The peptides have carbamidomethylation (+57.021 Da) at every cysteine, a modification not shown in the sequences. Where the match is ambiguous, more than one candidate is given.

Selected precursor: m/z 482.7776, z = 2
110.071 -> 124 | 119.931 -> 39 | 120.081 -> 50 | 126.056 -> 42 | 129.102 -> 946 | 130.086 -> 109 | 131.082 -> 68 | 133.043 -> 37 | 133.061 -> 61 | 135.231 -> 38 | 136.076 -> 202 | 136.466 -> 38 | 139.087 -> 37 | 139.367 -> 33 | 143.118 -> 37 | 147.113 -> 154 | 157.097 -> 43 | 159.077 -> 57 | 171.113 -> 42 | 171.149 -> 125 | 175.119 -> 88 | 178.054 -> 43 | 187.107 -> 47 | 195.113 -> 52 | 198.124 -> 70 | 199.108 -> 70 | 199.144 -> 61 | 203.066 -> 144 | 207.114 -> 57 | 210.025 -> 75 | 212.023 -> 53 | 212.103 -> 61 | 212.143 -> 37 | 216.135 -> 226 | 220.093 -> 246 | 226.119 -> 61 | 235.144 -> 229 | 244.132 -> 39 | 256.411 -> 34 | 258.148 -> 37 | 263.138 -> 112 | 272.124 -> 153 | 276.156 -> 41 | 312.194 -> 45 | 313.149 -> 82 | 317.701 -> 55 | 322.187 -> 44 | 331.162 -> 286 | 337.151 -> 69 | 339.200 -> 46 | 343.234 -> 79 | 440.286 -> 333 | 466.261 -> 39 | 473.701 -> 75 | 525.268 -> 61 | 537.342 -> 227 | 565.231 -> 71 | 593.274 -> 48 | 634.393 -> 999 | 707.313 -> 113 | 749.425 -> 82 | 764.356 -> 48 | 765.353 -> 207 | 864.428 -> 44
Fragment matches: 147.113 [y1 +K], 343.234 [y3 +PV], 440.286 [y4 +P], 537.342 [y5 +P], 634.393 [y6 +P], 317.701 [y6^2], 749.425 [y7 +D], 216.135 [b2 +SK], 331.162 [b3 +D], 525.268 [b5 +PP], 263.138 [b5^2], 129.102 [y1-18], 130.086 [y1-17], 198.124 [b2-18], 199.108 [b2-17], 313.149 [b3-18]
Call: SKDPPPPVK
Confidence: very high, 99%
Modified residues: none; Elemental formula: C44H73N11O13; Monoisotopic mass: 963.5389 Da; Intensity explained: 53%; Backbone bonds with an ion: 6 of 8; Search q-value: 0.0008; Measured neutral mass: 963.541 Da; Order not shown by the fragments: S1-K2, P7-V8

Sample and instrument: Digested with trypsin. Spectra were acquired by HCD fragmentation; the instrument was Q Exactive.